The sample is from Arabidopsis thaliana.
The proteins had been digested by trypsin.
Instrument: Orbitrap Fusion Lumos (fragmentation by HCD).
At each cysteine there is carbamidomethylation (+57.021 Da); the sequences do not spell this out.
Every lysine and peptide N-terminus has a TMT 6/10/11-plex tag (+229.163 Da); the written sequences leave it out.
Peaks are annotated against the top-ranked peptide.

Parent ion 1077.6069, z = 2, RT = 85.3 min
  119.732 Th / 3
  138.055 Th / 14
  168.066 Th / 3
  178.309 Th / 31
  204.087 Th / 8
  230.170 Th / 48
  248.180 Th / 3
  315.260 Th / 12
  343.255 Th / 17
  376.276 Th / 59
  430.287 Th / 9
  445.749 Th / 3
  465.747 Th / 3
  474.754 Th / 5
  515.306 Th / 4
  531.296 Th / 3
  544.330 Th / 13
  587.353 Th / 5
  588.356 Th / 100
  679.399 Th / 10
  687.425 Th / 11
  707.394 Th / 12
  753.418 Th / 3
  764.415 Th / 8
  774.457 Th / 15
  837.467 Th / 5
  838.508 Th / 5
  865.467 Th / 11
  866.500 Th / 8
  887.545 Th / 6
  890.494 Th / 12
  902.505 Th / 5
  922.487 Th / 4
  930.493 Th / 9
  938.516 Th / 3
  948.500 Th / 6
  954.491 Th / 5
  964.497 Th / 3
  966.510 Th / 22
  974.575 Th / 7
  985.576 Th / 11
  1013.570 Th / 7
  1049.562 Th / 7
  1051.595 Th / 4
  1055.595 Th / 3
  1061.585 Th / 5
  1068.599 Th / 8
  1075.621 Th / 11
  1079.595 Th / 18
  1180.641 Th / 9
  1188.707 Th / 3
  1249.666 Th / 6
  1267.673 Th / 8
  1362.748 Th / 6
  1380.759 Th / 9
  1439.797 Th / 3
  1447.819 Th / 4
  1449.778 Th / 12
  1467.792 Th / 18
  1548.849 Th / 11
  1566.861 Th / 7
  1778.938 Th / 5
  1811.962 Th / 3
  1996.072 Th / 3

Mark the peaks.
588.356 [y3] | 376.276 [y1] | 230.170 [tag ion] | 966.510 [b7] | 1467.792 [b12] | 1079.595 [b8] | 343.255 [b1] | 774.457 [y5] | 544.330 [b3] | 1449.778 [b12-H2O] | 315.260 [a1] | 707.394 [b4] | 1075.621 [y8] | 1548.849 [b13-H2O] | 865.467 [b6] | 687.425 [y4] | 679.399 [a4] | 430.287 [b2] | 1380.759 [b11] | 1180.641 [b9] | 1068.599 [p-H2O²⁺] | 1267.673 [b10] | 764.415 [b5] | 1566.861 [b13] | 974.575 [y7] | 1249.666 [b10-H2O] | 1362.748 [b11-H2O] | 948.500 [b7-H2O] | 887.545 [y6] | 1061.585 [b8-H2O] | 1778.938 [b15] | 837.467 [a6] | 1447.819 [y12] | 1051.595 [a8] | 1188.707 [y9] | 1439.797 [a12] | 938.516 [a7] | 1811.962 [y15]

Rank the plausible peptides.
* ISNYGTTITSLSVPDK | 99%